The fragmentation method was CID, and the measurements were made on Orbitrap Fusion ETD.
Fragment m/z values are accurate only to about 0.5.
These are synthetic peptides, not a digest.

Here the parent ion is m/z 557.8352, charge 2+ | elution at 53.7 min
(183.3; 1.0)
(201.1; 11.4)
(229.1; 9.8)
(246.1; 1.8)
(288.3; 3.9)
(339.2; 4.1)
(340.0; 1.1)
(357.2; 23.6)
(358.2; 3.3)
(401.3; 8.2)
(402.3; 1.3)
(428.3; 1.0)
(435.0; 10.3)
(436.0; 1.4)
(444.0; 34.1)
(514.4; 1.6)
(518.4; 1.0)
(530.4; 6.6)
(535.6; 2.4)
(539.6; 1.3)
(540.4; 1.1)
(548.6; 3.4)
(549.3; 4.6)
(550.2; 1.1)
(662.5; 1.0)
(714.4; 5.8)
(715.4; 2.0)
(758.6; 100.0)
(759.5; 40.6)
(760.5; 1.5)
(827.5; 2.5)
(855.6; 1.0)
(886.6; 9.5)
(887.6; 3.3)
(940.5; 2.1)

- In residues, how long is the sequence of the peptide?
  9 residues.

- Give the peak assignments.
  y2+ +LR = 288.3; y3+ +L = 401.3; y6+ +PFI = 758.6; y7+ +Q = 886.6; y7++ = 444.0; b2+ +DL = 229.1; b3+ +Q = 357.2; b6+ +PFI = 714.4; b7+ +L = 827.5; b8+ +L = 940.5; b3-H2O+ = 339.2; a2+ = 201.1; b3+ M+1 = 358.2; y3+ M+1 = 402.3; b6+ M+1 = 715.4; y6+ M+1 = 759.5; y7+ M+1 = 887.6

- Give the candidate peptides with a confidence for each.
  DLQPFILLR - 99%

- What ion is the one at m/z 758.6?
  m/z 758.6 is labelled y6+, which refers to the last 6 residues (PFILLR), charge 1+.